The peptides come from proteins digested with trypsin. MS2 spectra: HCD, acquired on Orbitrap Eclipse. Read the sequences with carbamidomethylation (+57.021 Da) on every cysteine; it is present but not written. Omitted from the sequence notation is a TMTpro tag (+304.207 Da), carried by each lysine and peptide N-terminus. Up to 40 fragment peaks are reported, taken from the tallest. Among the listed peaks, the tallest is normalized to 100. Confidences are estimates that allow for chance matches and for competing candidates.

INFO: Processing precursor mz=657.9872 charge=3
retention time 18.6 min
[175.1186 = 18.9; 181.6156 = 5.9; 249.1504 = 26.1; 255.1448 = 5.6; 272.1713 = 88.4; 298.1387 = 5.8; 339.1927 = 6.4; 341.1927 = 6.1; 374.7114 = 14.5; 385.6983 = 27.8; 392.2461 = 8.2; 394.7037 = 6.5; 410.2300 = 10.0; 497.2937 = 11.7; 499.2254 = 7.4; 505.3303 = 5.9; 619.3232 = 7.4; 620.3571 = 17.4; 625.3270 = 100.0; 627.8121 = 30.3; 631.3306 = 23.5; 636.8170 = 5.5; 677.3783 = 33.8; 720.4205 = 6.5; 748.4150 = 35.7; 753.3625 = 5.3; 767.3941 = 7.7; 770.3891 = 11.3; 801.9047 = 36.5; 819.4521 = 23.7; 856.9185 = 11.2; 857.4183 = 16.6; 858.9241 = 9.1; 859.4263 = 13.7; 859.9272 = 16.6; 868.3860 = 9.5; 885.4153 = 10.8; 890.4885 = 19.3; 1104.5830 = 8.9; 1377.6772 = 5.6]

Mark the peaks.
ion	m/z
y1	175.1186
y2	272.1713
y4++	298.1387
b1	392.2461
b2	505.3303
b3	620.3571
b4	677.3783
b5	748.4150
b6	819.4521
b7	890.4885
b9	1104.5830
b12	1377.6772
b13++	767.3941
y2-NH3	255.1448
y3-H3PO4	341.1927
y4-H3PO4	497.2937
y4-H3PO4++	249.1504
y7-H3PO4	770.3891
y7-H3PO4++	385.6983
y8-H3PO4	885.4153
y13-H3PO4++	627.8121
b14-H3PO4++	801.9047
a5	720.4205
precursor-H3PO4+++	625.3270

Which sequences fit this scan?
* SLDGAAAVDSADRS[Phospho]PR	0.99

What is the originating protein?
Protein 4.1 (EPB41, P11171), residues 542 to 557.